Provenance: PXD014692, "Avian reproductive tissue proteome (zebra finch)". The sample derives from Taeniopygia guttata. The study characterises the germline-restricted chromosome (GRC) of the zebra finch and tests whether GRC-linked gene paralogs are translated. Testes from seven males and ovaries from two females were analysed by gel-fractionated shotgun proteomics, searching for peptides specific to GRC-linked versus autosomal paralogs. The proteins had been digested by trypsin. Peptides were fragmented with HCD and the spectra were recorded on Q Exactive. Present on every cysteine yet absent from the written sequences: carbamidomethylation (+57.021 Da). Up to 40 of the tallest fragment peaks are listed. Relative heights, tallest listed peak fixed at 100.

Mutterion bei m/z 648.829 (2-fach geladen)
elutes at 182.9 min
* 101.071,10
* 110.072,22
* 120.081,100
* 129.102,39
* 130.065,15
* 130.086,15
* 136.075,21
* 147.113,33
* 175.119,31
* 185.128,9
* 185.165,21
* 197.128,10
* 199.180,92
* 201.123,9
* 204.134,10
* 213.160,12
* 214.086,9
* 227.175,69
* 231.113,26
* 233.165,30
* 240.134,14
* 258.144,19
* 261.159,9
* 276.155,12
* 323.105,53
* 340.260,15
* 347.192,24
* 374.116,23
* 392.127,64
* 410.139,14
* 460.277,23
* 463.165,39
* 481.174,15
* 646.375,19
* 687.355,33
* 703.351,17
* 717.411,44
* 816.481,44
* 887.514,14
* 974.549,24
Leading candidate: (fo)-FM(ox)SAVASVLAEK, 0.90
Intensity explained: 58%
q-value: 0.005
Order not shown by the fragments: F1-M2, S7-V8
Fragment assignments: 147.113 = y1; 276.155 = y2; 347.192 = y3; 460.277 = y4; 646.375 = y6; 717.411 = y7; 816.481 = y8; 887.514 = y9; 974.549 = y10; 323.105 = b2; 410.139 = b3; 481.174 = b4; 129.102 = y1-18; 130.086 = y1-17; 258.144 = y2-18; 392.127 = b3-18; 463.165 = b4-18; 185.128 = internal-LA; 185.165 = internal-VL-28; 213.160 = internal-VL; 120.081 = F immonium